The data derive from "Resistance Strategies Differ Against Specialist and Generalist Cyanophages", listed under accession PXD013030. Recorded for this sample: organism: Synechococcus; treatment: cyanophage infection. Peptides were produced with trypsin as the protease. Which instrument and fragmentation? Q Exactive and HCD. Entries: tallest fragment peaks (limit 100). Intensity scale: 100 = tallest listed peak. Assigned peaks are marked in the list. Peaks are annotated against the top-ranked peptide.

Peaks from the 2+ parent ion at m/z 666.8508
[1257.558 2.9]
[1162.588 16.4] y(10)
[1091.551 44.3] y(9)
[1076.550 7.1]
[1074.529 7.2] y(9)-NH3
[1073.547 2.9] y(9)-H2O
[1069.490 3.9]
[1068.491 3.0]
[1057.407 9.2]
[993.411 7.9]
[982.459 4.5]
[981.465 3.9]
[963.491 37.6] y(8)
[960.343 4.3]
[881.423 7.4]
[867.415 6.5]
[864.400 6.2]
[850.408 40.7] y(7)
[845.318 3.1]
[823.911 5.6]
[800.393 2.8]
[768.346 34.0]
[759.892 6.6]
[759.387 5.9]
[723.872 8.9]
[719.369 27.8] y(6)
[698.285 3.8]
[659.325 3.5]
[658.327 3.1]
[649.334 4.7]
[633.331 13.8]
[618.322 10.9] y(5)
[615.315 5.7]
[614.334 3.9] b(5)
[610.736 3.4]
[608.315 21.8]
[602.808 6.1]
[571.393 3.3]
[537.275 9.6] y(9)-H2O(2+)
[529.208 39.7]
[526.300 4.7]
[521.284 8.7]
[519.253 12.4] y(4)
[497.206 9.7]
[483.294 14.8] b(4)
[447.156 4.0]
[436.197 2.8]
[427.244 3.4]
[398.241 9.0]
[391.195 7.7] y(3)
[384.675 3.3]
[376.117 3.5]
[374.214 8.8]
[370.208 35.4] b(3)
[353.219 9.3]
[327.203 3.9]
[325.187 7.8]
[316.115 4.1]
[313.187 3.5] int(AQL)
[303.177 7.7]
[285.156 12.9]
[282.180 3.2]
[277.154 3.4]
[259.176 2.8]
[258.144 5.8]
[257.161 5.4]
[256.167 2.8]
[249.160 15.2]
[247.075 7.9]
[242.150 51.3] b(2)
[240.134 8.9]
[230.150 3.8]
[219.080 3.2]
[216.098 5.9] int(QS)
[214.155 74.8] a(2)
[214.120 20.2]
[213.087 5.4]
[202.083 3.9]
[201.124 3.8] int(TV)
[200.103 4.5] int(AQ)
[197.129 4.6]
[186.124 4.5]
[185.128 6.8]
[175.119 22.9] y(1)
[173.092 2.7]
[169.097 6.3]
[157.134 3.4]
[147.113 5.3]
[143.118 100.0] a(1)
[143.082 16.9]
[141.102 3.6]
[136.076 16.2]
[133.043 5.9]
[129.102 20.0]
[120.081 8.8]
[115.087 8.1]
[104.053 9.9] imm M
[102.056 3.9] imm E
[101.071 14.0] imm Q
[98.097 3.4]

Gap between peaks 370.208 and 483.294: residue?
The interval measures 113.086 and matches leucine or isoleucine (L/I), residue mass 113.084.

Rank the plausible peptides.
(cam)-LAQLMTVQSER, highly likely, 85%

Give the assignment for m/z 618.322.
For m/z 618.322, the assignment is y(5): the last 5 residues (VQSER), charge 1+.

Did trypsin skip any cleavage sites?
None were missed.

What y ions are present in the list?
y1, y3, y4, y5, y6, y7, y8, y9 and y10.